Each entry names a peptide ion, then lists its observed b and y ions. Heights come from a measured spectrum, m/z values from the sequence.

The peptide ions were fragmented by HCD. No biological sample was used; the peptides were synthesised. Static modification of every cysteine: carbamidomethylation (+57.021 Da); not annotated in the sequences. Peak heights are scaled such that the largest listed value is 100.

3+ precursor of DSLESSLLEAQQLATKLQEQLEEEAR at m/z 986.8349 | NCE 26
<peaks>
1114.082, int 100 = y19 2+
1257.656, int 88 = y22 2+
1057.540, int 85 = y18 2+
993.019, int 50 = y17 2+
1214.140, int 49 = y21 2+
1170.624, int 43 = y20 2+
1322.177, int 41 = y23 2+
957.500, int 18 = y16 2+
445.193, int 17 = b4
1003.469, int 17 = y8
772.899, int 15 = y13 2+
1131.528, int 15 = y9
1244.612, int 13 = y10
737.381, int 12 = y12 2+
893.471, int 11 = y15 2+
316.150, int 10 = b3
633.284, int 10 = y5
874.427, int 9 = y7
504.241, int 9 = y4
686.857, int 9 = y11 2+
845.425, int 8 = b8
829.441, int 8 = y14 2+
746.368, int 8 = y6
246.156, int 7 = y2
532.225, int 7 = b5
732.341, int 7 = b7
203.066, int 6 = b2
619.257, int 5 = b6
1544.792, int 5 = y13
974.468, int 5 = b9
1473.754, int 5 = y12
375.199, int 5 = y3
175.119, int 4 = y1
978.518, int 2 = b18 2+
1378.719, int 2 = y24 2+
1045.505, int 2 = b10
</peaks>

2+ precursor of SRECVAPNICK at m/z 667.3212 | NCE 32
<peaks>
307.143, int 100 = y2
703.319, int 95 = b6
914.415, int 80 = b8
1027.499, int 50 = b9
631.323, int 33 = y5
147.113, int 25 = y1
632.282, int 20 = b5
1187.530, int 15 = b10
420.228, int 14 = y3
702.360, int 12 = y6
514.253, int 10 = b9 2+
457.711, int 9 = b8 2+
400.690, int 6 = b7 2+
352.163, int 6 = b6 2+
534.270, int 5 = y4
533.214, int 4 = b4
1090.502, int 4 = y9
800.372, int 3 = b7
244.140, int 3 = b2
961.459, int 2 = y8
373.183, int 2 = b3
594.268, int 2 = b10 2+
316.645, int 1 = b5 2+
</peaks>

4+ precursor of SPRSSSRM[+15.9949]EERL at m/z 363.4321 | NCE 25
<peaks>
455.230, int 100 = y11 3+
422.879, int 8 = y10 3+
468.732, int 5 = y7 2+
428.225, int 4 = b4
555.764, int 2 = y9 2+
512.248, int 2 = y8 2+
425.216, int 2 = y6 2+
417.246, int 1 = y3
171.100, int 1 = b3 2+
288.203, int 1 = y2
546.288, int 1 = y4
341.193, int 1 = b3
214.616, int 1 = b4 2+
515.257, int 1 = b5
185.092, int 1 = b2
693.324, int 1 = y5
440.542, int 1 = b11 3+
379.699, int 1 = b7 2+
258.132, int 1 = b5 2+
347.165, int 1 = y5 2+
302.480, int 1 = b8 3+
132.102, int 1 = y1
</peaks>

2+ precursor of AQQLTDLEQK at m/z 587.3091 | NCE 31
<peaks>
974.515, int 100 = y8
200.103, int 94 = b2
733.373, int 90 = y6
846.457, int 85 = y7
328.162, int 45 = b3
517.298, int 33 = y4
632.325, int 29 = y5
275.171, int 24 = y2
404.214, int 15 = y3
147.113, int 10 = y1
441.246, int 6 = b4
</peaks>

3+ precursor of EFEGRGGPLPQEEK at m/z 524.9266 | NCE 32
<peaks>
630.309, int 100 = y5
315.658, int 33 = y5 2+
648.831, int 23 = y12 2+
147.113, int 21 = y1
584.309, int 16 = y11 2+
405.198, int 12 = y3
897.468, int 11 = y8
533.257, int 9 = y4
276.155, int 7 = y2
277.118, int 6 = b2
722.365, int 4 = y13 2+
733.326, int 3 = b7
713.833, int 3 = b13 2+
</peaks>

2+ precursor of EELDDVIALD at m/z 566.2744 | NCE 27
<peaks>
247.129, int 100 = y2
701.299, int 89 = b6
885.420, int 68 = b8
814.383, int 54 = b7
134.045, int 26 = y1
318.166, int 17 = y3
602.230, int 12 = b5
</peaks>

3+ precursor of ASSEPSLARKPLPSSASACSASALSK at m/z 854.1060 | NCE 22
<peaks>
1093.583, int 100 = y22 2+
662.314, int 54 = y14 2+
375.151, int 28 = b4
981.467, int 27 = y10
790.426, int 26 = b16 2+
234.145, int 24 = y2
619.349, int 23 = b12 2+
1323.621, int 22 = y14
1164.087, int 20 = b24 2+
767.383, int 19 = y16 2+
1107.545, int 19 = b23 2+
1045.057, int 18 = y21 2+
1237.690, int 15 = b12
823.398, int 15 = y8
869.460, int 15 = b18 2+
1052.504, int 13 = y11
894.435, int 13 = y9
944.999, int 12 = y19 2+
147.113, int 9 = y1
159.076, int 8 = b2
</peaks>

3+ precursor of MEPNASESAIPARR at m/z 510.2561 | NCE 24
<peaks>
634.839, int 100 = y12 2+
261.090, int 16 = b2
699.360, int 5 = y13 2+
586.313, int 4 = y11 2+
529.291, int 3 = y10 2+
493.773, int 3 = y9 2+
250.159, int 1 = y4 2+
499.310, int 1 = y4
450.257, int 1 = y8 2+
385.735, int 1 = y7 2+
175.119, int 1 = y1
306.701, int 1 = y5 2+
</peaks>

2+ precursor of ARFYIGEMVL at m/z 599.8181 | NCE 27
<peaks>
968.466, int 100 = b8
837.425, int 71 = b7
1067.534, int 22 = b9
132.102, int 16 = y1
231.170, int 15 = y2
651.361, int 10 = b5
419.216, int 8 = b7 2+
484.737, int 5 = b8 2+
708.383, int 3 = b6
538.277, int 2 = b4
</peaks>

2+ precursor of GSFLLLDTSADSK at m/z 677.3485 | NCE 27
<peaks>
836.400, int 100 = y8
949.484, int 74 = y9
723.316, int 56 = y7
405.213, int 32 = b4
292.129, int 26 = b3
518.297, int 20 = b5
1062.568, int 18 = y10
608.289, int 17 = y6
234.145, int 10 = y2
507.241, int 8 = y5
349.172, int 6 = y3
631.381, int 5 = b6
420.209, int 5 = y4
605.322, int 2 = y11 2+
531.787, int 2 = y10 2+
847.456, int 1 = b8
475.245, int 1 = y9 2+
1209.636, int 1 = y11
147.113, int 1 = y1
746.408, int 1 = b7
145.061, int 1 = b2
934.488, int 1 = b9
1120.552, int 1 = b11
</peaks>

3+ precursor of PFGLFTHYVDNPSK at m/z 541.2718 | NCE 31
<peaks>
689.344, int 100 = y12 2+
762.878, int 89 = y13 2+
822.399, int 65 = y7
331.198, int 50 = y3
445.241, int 45 = y4
659.336, int 41 = y6
959.458, int 30 = y8
480.233, int 29 = y8 2+
245.128, int 27 = b2
604.291, int 27 = y10 2+
147.113, int 22 = y1
400.708, int 22 = b7 2+
646.309, int 22 = b11 2+
1060.506, int 21 = y9
560.267, int 20 = y5
530.757, int 16 = y9 2+
589.287, int 16 = b10 2+
302.150, int 15 = b3
234.145, int 12 = y2
660.833, int 11 = y11 2+
482.240, int 11 = b8 2+
800.409, int 10 = b7
415.234, int 10 = b4
1207.574, int 9 = y10
663.350, int 7 = b6
562.302, int 7 = b5
1177.568, int 7 = b10
531.774, int 5 = b9 2+
1291.611, int 3 = b11
1062.541, int 3 = b9
963.472, int 2 = b8
</peaks>

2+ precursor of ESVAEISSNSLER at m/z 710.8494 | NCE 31
<peaks>
792.385, int 100 = y7
905.469, int 59 = y8
1034.511, int 41 = y9
1105.548, int 41 = y10
705.353, int 26 = y6
175.119, int 20 = y1
217.082, int 18 = b2
387.187, int 16 = b4
316.150, int 14 = b3
618.321, int 8 = y5
304.162, int 7 = y2
504.278, int 7 = y4
516.230, int 6 = b5
629.314, int 3 = b6
</peaks>

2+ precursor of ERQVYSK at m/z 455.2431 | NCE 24
<peaks>
147.113, int 100 = y1
676.341, int 91 = b5
763.373, int 69 = b6
234.145, int 63 = y2
390.722, int 59 = y6 2+
513.278, int 51 = b4
414.210, int 42 = b3
397.208, int 27 = y3
286.151, int 9 = b2
624.335, int 7 = y5
338.674, int 7 = b5 2+
</peaks>